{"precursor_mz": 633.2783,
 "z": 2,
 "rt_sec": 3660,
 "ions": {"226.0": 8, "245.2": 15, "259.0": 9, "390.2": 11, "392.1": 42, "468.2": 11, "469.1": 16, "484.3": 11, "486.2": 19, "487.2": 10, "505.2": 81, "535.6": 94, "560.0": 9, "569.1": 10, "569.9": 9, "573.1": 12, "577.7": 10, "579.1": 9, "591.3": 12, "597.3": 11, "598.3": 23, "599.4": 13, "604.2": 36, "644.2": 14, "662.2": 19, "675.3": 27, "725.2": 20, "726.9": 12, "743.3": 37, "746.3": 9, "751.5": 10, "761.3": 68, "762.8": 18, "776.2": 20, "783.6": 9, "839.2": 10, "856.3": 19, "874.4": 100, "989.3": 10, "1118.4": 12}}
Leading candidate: GGSSSGSAAVIDEE
Probability correct: 0.99
Close rivals: nothing close
Modifications: none | Molecular formula: C49H80N14O25 | Calculated monoisotopic mass: 1264.5419 Da | Mass error: +0.1 ppm | Share of listed intensity explained: 57% | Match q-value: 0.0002 | Precursor neutral mass: 1264.542 Da
Marked peaks: 392.1 -> y3 | 505.2 -> y4 | 604.2 -> y5 | 675.3 -> y6 | 746.3 -> y7 | 591.3 -> b8 | 662.2 -> b9 | 761.3 -> b10 | 874.4 -> b11 | 989.3 -> b12 | 1118.4 -> b13 | 259.0 -> y2-H2O | 573.1 -> b8-H2O | 644.2 -> b9-H2O | 743.3 -> b10-H2O | 856.3 -> b11-H2O

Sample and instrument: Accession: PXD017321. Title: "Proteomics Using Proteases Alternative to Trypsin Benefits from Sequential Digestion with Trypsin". Taxon: Schizosaccharomyces pombe OY26. Instrument = LTQ Orbitrap Elite; fragmentation = CID. Fragments were measured at unit resolution, so match them within 0.5 m/z.